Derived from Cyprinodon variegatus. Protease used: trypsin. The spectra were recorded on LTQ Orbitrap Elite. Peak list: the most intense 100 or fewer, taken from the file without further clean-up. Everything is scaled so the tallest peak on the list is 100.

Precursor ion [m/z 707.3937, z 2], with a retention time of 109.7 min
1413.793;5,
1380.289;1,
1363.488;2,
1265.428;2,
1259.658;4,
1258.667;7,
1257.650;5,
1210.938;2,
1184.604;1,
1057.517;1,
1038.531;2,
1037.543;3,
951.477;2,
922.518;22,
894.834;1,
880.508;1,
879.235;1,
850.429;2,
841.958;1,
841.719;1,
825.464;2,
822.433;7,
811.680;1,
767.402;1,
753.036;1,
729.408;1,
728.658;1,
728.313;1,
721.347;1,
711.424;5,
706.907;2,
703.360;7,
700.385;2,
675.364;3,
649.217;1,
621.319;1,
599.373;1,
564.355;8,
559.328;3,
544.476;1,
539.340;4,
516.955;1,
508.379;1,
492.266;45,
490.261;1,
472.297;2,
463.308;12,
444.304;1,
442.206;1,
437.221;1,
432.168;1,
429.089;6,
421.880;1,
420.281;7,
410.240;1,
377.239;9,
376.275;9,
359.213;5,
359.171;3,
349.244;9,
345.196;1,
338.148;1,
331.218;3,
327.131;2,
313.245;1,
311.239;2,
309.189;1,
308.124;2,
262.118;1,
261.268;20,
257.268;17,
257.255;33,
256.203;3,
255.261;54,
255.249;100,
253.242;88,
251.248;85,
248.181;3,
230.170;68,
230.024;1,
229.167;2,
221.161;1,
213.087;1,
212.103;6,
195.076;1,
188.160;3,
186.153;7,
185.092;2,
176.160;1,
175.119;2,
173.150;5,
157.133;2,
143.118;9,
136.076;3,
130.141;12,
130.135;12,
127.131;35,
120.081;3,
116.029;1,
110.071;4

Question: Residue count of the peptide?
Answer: 8 residues in total.

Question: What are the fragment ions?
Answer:
y1: 376.275
y2: 463.308
y3: 564.355
y4: 711.424
y5: 825.464
y6: 922.518
y7: 1037.543
b1: 377.239
b2: 492.266
b4: 703.360
b5: 850.429
b6: 951.477
a1: 349.244
a4: 675.364
a5: 822.433
imm. F: 120.081
intact tag: 230.170
reporter: 127.131
reporter: 130.135
reporter: 130.141

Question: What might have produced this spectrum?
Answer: [TMT6plex]-FDPNFTSK[TMT6plex]
How sure: 0.99

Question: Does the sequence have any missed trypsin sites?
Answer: Zero missed sites.

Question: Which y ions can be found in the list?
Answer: y1, y2, y3, y4, y5, y6 and y7.